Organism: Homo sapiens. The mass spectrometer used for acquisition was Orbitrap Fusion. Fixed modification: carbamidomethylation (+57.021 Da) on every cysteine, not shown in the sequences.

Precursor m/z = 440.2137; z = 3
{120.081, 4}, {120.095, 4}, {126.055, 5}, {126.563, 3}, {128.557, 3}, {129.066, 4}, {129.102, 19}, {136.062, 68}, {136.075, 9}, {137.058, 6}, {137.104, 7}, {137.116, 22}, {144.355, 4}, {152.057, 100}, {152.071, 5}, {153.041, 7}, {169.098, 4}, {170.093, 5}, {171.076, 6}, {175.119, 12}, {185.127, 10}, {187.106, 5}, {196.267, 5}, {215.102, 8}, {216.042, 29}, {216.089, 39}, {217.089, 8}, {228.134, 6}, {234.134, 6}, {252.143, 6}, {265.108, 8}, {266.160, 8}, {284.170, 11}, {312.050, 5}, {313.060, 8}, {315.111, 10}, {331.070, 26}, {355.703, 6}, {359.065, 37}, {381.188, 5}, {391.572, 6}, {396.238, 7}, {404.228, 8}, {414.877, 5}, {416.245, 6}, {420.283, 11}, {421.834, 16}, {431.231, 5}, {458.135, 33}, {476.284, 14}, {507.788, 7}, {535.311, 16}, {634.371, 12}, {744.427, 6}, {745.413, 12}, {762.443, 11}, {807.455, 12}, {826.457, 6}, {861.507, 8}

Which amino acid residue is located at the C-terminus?
Lysine [K].

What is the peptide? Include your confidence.
VDY[Phospho]VQVDK[Label:13C(6)15N(2)]EK[Label:13C(6)15N(2)]
Assignment confidence: confident, 99%

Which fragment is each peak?
- 284.170: y2
- 420.283: y3
- 535.311: y4
- 634.371: y5
- 762.443: y6
- 861.507: y7
- 215.102: b2
- 458.135: b3
- 137.116: y1-18
- 266.160: y2-18
- 744.427: y6-18
- 745.413: y6-17
- 187.106: a2
- 381.188: DK[Label:13C(6)15N(2)]E internal
- 136.075: Y immonium
- 216.042: Y(ph) immonium

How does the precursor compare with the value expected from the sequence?
By calculation the m/z is 440.2136, which means an error of +0.3 ppm.

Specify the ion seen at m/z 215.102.
m/z 215.102 is due to b2, that is, the first 2 residues (VD), charge 1+.

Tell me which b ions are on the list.
b2 and b3.

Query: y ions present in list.
y2, y3, y4, y5, y6 and y7.